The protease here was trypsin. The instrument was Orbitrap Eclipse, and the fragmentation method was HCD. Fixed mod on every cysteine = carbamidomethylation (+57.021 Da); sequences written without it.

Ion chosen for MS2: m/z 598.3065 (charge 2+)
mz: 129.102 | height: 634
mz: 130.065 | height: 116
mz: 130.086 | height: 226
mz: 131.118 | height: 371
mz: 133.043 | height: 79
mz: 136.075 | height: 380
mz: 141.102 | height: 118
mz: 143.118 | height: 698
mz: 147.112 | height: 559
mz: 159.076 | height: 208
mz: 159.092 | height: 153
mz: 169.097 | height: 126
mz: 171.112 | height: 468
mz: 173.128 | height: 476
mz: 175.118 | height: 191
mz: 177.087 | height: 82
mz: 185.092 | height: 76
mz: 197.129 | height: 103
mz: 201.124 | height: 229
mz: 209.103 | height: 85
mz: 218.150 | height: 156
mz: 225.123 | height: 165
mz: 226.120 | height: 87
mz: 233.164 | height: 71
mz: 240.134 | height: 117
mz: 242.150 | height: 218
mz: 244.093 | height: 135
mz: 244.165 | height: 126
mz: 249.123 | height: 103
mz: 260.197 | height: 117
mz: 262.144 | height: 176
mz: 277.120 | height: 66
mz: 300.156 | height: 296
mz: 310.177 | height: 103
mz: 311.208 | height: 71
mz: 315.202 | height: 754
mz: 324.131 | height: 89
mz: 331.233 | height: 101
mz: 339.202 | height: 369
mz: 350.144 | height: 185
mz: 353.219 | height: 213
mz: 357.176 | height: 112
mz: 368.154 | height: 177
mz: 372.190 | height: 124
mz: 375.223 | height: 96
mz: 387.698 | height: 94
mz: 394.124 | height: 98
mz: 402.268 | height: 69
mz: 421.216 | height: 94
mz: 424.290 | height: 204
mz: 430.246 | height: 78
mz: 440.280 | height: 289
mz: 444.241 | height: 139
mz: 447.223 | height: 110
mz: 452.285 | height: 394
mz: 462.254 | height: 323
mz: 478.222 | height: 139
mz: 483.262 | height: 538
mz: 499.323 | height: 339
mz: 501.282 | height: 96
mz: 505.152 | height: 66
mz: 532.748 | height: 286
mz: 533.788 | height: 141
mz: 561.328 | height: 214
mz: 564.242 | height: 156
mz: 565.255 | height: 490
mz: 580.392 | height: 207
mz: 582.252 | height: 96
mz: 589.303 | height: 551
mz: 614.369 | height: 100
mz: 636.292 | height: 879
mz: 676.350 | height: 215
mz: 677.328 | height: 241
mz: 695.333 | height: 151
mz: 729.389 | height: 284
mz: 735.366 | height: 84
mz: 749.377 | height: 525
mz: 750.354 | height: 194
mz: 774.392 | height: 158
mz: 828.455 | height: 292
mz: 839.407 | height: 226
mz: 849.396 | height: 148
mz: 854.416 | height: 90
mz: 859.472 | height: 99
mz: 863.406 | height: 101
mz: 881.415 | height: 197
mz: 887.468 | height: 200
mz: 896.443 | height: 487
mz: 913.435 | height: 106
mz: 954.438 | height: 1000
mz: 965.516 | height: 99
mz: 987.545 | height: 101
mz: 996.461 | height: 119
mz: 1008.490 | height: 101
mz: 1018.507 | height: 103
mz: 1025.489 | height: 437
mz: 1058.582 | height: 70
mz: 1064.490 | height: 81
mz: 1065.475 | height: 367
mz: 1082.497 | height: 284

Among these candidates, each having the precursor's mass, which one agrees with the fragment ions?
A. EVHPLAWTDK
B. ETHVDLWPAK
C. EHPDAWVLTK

ETHVDLWPAK, choice B.

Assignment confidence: secure, 99%
Annotation:
m/z 147.112: y1
m/z 218.150: y2
m/z 315.202: y3
m/z 501.282: y4
m/z 614.369: y5
m/z 729.389: y6
m/z 828.455: y7
m/z 965.516: y8
m/z 483.262: y8^2
m/z 533.788: y9^2
m/z 368.154: b3
m/z 582.252: b5
m/z 695.333: b6
m/z 881.415: b7
m/z 129.102: y1-18
m/z 130.086: y1-17
m/z 201.124: y2-17
m/z 350.144: b3-18
m/z 564.242: b5-18
m/z 677.328: b6-18
m/z 863.406: b7-18
m/z 589.303: p-18^2
m/z 159.092: imm W
Apparently also in the isolation window: AVEFLASSESR, charge 2, m/z 598.30; its peaks: b2 171.112, y1 175.118, b3 300.156, b4 447.223, y4 478.222, y5 565.255, y6 636.292, y7 749.377, y8 896.443, y9 1025.489